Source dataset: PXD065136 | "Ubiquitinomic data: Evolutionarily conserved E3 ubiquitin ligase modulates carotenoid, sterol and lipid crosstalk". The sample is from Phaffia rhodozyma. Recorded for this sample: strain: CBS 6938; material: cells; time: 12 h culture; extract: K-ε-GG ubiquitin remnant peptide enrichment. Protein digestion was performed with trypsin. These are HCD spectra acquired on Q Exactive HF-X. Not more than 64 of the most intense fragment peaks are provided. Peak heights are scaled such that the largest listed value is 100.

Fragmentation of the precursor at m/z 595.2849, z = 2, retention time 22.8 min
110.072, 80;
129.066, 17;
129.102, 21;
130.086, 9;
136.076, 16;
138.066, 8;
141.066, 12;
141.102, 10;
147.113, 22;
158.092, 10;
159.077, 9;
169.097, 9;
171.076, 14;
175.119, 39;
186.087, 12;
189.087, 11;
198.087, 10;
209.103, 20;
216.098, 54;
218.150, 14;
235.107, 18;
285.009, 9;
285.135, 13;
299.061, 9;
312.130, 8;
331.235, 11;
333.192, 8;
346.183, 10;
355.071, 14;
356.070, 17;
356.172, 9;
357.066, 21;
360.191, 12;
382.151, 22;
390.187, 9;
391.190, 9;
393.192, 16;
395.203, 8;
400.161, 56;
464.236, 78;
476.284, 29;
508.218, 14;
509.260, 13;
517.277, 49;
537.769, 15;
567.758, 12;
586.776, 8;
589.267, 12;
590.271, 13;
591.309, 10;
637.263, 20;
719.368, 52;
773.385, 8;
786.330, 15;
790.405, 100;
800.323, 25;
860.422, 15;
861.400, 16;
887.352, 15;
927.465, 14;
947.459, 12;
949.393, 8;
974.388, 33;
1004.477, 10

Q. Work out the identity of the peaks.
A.
  175.119 y1
  476.284 y4
  591.309 y5
  719.368 y6
  360.191 y6^2
  790.405 y7
  927.465 y8
  464.236 y8^2
  537.769 y9^2
  400.161 b3
  158.092 y1-17
  773.385 y7-17
  382.151 b3-18
  235.107 a2
  586.776 precursor-17^2
  209.103 int(HA)
  285.135 int(FH)
  356.172 int(FHA)
  110.072 immonium H

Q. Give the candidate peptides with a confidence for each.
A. DFHAQDTTVR
Posterior probability: 99%
Runners-up: none found